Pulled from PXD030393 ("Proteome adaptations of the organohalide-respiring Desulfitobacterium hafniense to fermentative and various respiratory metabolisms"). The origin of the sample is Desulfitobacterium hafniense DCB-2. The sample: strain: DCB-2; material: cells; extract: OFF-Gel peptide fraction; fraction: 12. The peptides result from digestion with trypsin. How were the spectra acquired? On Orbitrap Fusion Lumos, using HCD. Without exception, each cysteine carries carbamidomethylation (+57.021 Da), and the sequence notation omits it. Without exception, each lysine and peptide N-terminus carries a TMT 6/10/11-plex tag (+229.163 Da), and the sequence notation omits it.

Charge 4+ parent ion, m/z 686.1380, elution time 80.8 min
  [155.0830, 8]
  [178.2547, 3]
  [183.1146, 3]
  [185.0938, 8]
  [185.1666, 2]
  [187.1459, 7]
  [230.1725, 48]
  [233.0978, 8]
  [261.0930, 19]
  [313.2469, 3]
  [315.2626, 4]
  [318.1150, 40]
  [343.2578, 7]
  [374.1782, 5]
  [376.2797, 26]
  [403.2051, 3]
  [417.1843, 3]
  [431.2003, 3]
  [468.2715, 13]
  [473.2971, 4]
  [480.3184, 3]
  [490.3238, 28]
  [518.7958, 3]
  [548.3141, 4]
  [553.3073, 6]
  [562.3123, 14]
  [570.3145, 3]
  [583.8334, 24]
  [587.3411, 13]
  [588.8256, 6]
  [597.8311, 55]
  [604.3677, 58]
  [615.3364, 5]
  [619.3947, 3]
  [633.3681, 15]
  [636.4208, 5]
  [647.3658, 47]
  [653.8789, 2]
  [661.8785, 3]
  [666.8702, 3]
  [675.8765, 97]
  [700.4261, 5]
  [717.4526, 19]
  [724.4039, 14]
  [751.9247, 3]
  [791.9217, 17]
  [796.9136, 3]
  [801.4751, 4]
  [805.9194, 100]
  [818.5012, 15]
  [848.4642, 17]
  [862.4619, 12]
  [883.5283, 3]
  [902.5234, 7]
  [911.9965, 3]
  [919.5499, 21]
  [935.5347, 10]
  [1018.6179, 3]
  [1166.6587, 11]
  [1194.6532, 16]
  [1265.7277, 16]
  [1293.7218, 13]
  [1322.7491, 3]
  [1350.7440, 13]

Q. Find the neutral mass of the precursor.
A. With 1.00728 as the proton mass, (m/z − 1.00728) × 4 = 2740.523 Da.

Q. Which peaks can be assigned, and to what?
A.
155.0830	GP internal
185.0938	PS internal
230.1725	whole tag
233.0978	PM(+31.99)-CO internal
261.0930	PM(+31.99) internal
315.2626	a1
318.1150	GPM(+31.99) internal
343.2578	b1
374.1782	PM(+31.99)L internal
376.2797	y1
417.1843	VGPM(+31.99) internal
431.2003	GPM(+31.99)L internal
468.2715	b6++
473.2971	y2-NH3
480.3184	b2
490.3238	y2
518.7958	b7++
553.3073	b8-H2O++
562.3123	b8++
587.3411	y3-NH3
588.8256	b9-H2O++
597.8311	b9++
604.3677	y3
619.3947	b3-NH3
636.4208	b3
647.3658	b10++
666.8702	b11-H2O++
675.8765	b11++
700.4261	y4-NH3
717.4526	y4
724.4039	b12++
796.9136	b13-H2O++
801.4751	y5-NH3
805.9194	b13++
818.5012	y5
862.4619	b14++
902.5234	y6-NH3
911.9965	b15++
919.5499	y6
935.5347	b6
1018.6179	y7
1166.6587	a9
1194.6532	b9
1265.7277	a10
1293.7218	b10
1322.7491	a11
1350.7440	b11

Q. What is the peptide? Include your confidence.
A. IHRPSDTSAVGPM(+31.99)LVTTLNNK
Chance of being right: 90%

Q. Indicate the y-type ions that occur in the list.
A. y1, y2, y3, y4, y5, y6 and y7.

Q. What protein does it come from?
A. Urocanate reductase (Dhaf_4309, B8FUP4), residues 161 to 181.

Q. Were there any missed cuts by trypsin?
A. There are none.